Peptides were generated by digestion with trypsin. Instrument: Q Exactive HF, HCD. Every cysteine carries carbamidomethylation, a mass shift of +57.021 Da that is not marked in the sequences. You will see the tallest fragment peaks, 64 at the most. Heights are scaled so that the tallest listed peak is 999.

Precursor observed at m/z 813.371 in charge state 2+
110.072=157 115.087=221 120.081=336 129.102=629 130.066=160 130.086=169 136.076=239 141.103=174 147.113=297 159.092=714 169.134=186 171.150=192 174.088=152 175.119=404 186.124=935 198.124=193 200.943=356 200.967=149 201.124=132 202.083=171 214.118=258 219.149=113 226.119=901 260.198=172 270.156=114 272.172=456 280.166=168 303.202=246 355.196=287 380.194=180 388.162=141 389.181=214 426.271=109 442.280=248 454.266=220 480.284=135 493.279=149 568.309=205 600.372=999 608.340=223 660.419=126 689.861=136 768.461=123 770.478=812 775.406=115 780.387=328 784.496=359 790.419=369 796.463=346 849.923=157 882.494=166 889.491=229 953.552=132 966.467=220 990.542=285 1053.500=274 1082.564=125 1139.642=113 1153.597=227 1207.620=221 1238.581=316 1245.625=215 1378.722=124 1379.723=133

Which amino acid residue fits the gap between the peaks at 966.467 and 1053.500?
Observed difference: 87.033. Matching residue: serine (S). Residue mass: 87.032.

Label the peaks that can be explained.
- y(1), 147.113
- y(2), 260.198
- y(4), 480.284
- y(5), 608.340
- y(7), 780.387
- y(8), 966.467
- y(9), 1053.500
- y(11), 1238.581
- b(2), 202.083
- b(3), 388.162
- y(1)-H2O, 129.102
- y(1)-NH3, 130.086
- a(2), 174.088
- Y immonium, 136.076
- W immonium, 159.092

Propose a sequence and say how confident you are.
NSWGQSWGDQGYIK
Posterior probability: 0.99

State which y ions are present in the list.
y1, y2, y4, y5, y7, y8, y9 and y11.

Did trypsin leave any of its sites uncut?
No missed sites.

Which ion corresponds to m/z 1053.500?
mz=1053.500; ion=y(9); description=the last 9 residues (SWGDQGYIK), charge 1+